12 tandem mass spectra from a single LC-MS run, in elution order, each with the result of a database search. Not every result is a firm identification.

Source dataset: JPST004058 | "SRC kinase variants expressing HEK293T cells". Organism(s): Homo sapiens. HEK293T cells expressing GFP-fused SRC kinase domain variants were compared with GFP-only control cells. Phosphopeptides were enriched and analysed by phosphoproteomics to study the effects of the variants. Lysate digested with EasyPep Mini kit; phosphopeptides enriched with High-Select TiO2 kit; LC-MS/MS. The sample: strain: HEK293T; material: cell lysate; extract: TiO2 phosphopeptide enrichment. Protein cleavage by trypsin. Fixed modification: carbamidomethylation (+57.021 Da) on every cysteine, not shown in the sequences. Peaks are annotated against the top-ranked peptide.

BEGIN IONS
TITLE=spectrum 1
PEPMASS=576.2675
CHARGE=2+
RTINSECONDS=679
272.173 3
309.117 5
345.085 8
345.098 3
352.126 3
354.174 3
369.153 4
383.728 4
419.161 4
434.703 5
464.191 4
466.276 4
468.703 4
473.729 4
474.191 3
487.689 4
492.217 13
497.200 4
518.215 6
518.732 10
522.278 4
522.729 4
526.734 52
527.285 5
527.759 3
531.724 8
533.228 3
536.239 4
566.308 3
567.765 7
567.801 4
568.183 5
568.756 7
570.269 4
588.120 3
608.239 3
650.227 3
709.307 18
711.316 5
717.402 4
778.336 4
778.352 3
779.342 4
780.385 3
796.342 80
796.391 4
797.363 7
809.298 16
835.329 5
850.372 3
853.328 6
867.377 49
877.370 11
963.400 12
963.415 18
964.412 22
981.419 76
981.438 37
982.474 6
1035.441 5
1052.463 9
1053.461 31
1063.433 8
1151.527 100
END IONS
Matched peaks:
466.276	y3
518.215	y8-NH3^2
526.734	y8^2
527.285	precursor-H3PO4^2
709.307	y4
778.336	y5-H2O
796.342	y5
867.377	y6
963.415	y7-H2O
981.419	y7
1035.441	y8-NH3
1052.463	y8
1151.527	precursor
First choice: VANASY[+79.9663]YRK (90%); alternatively VANASYY[+79.9663]RK (10%)
These differ only in where the modification sits.
Mods: phosphorylation on Y6 | Formula: C48H75N14O17P | Calculated mass: 1150.5172 Da | Error: +2.8 ppm | Share of listed intensity explained: 56% | Bond coverage: 6 of 8

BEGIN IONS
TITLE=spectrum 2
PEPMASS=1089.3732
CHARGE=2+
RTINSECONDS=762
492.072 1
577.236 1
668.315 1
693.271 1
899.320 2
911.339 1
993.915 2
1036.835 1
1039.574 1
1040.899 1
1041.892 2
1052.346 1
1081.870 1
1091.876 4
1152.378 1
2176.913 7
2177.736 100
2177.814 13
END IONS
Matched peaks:
577.236	y5
911.339	b8
1036.835	y18-H2O^2
1152.378	y10
2177.736	precursor
First choice: SNT[+79.9663]PMGDKDDDDDDDADEK (35%); alternatively S[+79.9663]NTPMGDKDDDDDDDADEK (20%)
These differ only in where the modification sits.

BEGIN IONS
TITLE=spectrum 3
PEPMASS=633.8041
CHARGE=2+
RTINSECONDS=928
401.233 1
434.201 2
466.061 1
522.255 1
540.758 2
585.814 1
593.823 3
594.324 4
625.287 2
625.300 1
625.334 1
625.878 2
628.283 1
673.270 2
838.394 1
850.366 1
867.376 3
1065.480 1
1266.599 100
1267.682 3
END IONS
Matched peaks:
540.758	y9^2
625.287	precursor-NH3^2
673.270	y5
850.366	y7-NH3
867.376	y7
1266.599	precursor
First choice: SVGRPPGPY[+79.9663]TR (75%); alternatively SVGRPPGPYT[+79.9663]R (15%)
These differ only in where the modification sits.

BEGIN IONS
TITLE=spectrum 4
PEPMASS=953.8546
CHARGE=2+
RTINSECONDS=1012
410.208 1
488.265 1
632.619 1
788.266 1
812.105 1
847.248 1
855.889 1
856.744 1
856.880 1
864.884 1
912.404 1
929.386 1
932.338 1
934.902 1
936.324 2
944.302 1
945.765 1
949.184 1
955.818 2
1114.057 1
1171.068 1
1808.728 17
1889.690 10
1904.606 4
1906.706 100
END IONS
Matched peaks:
929.386	y8-H3PO4
1906.706	precursor
First choice: CPARLS[+79.9663]DSENEEPS[+79.9663]R (35%); alternatively CPARLS[+79.9663]DS[+79.9663]ENEEPSR (25%)
These differ only in where the modification sits.

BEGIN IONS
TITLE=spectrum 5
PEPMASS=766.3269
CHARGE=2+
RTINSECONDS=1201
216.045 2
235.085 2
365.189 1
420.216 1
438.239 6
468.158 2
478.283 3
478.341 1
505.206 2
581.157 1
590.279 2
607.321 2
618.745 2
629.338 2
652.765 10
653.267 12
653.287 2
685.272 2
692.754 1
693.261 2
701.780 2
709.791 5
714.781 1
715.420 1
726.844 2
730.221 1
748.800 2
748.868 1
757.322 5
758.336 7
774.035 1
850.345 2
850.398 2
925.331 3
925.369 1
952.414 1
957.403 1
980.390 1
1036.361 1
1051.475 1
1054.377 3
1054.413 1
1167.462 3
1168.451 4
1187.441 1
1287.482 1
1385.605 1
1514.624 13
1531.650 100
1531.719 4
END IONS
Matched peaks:
365.189	b3
438.239	y3
478.283	b4
607.321	b5
652.765	y9^2
653.267	y9^2+i
693.261	b10^2
709.791	y10^2
757.322	precursor-H2O^2
850.345	b6
925.331	y6
1036.361	y7-H2O
1054.377	y7
1167.462	y8
1287.482	y9-NH3
1531.650	precursor
First choice: INHLEY[+79.9663]EDQYK (99%)
Mods: phosphorylation on Y6 | Formula: C65H95N16O25P | Calculated mass: 1530.6392 Da | Error: +0.0 ppm | Share of listed intensity explained: 69% | Bond coverage: 8 of 10

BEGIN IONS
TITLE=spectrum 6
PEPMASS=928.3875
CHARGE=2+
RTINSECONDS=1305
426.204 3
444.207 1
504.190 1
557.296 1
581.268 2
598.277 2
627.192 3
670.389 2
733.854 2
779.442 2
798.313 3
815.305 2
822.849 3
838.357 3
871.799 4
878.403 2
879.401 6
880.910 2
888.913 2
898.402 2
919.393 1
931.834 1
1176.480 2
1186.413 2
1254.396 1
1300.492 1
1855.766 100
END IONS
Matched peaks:
504.190	y3
557.296	b5
670.389	b6
815.305	y12^2
822.849	y13-H3PO4^2
879.401	precursor-H3PO4^2
919.393	precursor-H2O^2
1186.413	y8
First choice: LISQDIHS[+79.9663]NTYNY[+79.9663]K (45%); alternatively LISQDIHSNT[+79.9663]YNY[+79.9663]K (20%); alternatively LISQDIHSNTY[+79.9663]NY[+79.9663]K (15%); alternatively LISQDIHS[+79.9663]NTY[+79.9663]NYK (5%)
These differ only in where the modification sits.

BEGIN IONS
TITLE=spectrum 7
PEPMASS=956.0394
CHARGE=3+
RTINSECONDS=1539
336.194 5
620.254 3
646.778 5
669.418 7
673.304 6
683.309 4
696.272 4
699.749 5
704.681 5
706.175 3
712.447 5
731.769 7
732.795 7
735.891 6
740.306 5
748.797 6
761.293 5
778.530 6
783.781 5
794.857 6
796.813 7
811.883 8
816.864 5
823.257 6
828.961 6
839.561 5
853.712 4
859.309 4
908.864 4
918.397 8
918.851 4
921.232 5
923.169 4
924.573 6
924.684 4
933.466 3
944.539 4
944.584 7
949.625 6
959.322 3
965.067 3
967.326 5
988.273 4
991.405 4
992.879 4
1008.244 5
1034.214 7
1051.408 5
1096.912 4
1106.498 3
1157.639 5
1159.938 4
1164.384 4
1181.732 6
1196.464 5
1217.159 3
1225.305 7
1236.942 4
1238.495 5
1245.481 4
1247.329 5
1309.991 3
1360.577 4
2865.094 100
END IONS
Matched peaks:
620.254	b5
646.778	b12-H3PO4^2
761.293	b13^2
796.813	b14^2
908.864	y16^2
933.466	y9
967.326	b16^2
1196.464	b22-H3PO4^2
1236.942	b22-NH3^2
1245.481	b22^2
1309.991	b23^2
First choice: S[+79.9663]PQRAEADDPQDMACT[+79.9663]PSGDSLETK (85%)
Mods: phosphorylation on S1 and phosphorylation on T16 | Formula: C107H174N32O52P2S2 | Calculated mass: 2865.0872 Da | Error: +3.2 ppm | Share of listed intensity explained: 12% | Bond coverage: 7 of 24

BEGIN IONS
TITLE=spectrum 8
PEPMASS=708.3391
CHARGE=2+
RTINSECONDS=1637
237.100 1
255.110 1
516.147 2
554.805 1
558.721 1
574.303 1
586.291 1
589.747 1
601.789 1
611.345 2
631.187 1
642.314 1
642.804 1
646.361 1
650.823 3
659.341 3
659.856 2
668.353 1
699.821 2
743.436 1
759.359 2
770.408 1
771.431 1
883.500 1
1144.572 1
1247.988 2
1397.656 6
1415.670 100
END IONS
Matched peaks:
255.110	b2-NH3
516.147	y3-NH3
586.291	b5
642.314	y10-NH3^2
650.823	y10^2
659.341	precursor-H3PO4^2
699.821	precursor-NH3^2
770.408	b7
883.500	b8
1415.670	precursor
First choice: DRLNSAIIY[+79.9663]DR (90%)
Mods: phosphorylation on Y9 | Formula: C57H95N18O22P | Calculated mass: 1414.6606 Da | Error: +2.2 ppm | Share of listed intensity explained: 80% | Bond coverage: 4 of 10

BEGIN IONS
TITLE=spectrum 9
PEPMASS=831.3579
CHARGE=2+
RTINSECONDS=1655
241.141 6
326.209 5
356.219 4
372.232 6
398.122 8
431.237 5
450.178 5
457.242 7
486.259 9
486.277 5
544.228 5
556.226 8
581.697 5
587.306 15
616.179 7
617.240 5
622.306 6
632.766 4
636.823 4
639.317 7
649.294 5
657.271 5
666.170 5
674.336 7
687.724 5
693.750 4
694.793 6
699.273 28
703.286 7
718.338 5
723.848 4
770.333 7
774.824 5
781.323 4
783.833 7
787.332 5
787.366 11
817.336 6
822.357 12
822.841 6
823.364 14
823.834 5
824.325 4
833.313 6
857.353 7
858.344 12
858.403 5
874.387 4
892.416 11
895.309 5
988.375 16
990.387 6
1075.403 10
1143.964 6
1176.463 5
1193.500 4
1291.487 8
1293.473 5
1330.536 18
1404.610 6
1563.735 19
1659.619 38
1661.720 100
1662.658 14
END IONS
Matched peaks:
457.242	y5-H3PO4
486.259	b5
587.306	b6
674.336	b7
699.273	y7
787.332	y16-NH3^2
787.366	b8-H2O
822.357	precursor-H2O^2
822.841	precursor-NH3^2
857.353	y9
874.387	b9-H2O
892.416	b9
988.375	y10
1075.403	y11
1176.463	y12
1193.500	y13-H3PO4
1291.487	y13
1661.720	precursor
First choice: ASVLDTSMSAGSGS[+79.9663]PSK (65%); alternatively ASVLDTSMSAGSGSPS[+79.9663]K (30%)
These differ only in where the modification sits.

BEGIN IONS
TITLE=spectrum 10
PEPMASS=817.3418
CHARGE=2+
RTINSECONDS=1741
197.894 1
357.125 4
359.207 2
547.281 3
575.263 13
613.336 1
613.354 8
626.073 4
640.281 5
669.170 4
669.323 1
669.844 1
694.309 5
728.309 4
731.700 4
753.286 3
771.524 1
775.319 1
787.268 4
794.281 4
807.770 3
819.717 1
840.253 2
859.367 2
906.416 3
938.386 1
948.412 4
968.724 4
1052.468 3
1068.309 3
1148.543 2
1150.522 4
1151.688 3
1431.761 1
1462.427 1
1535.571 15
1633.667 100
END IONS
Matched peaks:
357.125	b2
775.319	y5
859.367	b6
938.386	y6
1633.667	precursor
First choice: Y[+79.9663]LEPLYNDY[+79.9663]RK (85%)
Mods: phosphorylation on Y1 and phosphorylation on Y9 | Formula: C69H102N16O26P2 | Calculated mass: 1632.6626 Da | Error: +3.9 ppm | Share of listed intensity explained: 48% | Bond coverage: 3 of 10

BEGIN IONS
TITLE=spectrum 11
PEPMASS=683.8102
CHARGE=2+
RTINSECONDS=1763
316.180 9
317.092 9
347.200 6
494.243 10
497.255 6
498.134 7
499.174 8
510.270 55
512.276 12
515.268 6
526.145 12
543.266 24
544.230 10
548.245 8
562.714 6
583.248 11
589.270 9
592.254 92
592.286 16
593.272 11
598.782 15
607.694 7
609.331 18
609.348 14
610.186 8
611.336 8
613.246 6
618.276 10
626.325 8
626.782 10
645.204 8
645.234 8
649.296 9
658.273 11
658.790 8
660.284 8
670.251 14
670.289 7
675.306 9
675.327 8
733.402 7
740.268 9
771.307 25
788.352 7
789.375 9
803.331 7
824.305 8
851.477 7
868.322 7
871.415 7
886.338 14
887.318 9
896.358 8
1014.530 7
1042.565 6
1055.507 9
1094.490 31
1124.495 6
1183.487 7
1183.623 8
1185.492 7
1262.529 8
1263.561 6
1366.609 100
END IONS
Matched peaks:
347.200	y3
498.134	b4-H2O
510.270	y4
589.270	y9-H2O^2
609.331	y5
618.276	y10-NH3^2
626.782	y10^2
645.204	b5
740.268	b6-H2O
851.477	y7
1094.490	y8
1366.609	precursor
First choice: NGTY[+79.9663]ELVYTAR (95%)
Mods: phosphorylation on Y4 | Formula: C57H88N15O22P | Calculated mass: 1365.5966 Da | Error: +6.8 ppm | Share of listed intensity explained: 32% | Bond coverage: 7 of 10

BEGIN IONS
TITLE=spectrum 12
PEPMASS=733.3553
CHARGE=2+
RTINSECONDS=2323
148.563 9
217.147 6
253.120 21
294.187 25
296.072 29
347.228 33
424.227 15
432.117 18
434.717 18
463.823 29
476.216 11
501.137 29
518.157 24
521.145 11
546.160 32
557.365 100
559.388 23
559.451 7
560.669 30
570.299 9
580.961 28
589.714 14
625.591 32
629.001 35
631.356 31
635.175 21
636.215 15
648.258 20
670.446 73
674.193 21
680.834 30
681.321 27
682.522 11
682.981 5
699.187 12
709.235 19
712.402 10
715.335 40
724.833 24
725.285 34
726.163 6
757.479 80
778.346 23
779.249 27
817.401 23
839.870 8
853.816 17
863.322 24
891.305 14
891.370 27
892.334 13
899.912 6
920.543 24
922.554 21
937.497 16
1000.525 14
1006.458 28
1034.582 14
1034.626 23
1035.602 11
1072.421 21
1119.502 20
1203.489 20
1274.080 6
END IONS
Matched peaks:
347.228	y3
432.117	b3
521.145	int. Y[+79.9663]NY
546.160	b4
557.365	y5
670.446	y6
680.834	y11-H2O^2
681.321	y11-NH3^2
709.235	b5
724.833	precursor-NH3^2
757.479	y7
920.543	y8
1034.582	y9
1203.489	b10-NH3
First choice: STY[+79.9663]NYSLPITVK (75%); alternatively S[+79.9663]TYNYSLPITVK (15%); alternatively ST[+79.9663]YNYSLPITVK (10%)
These differ only in where the modification sits.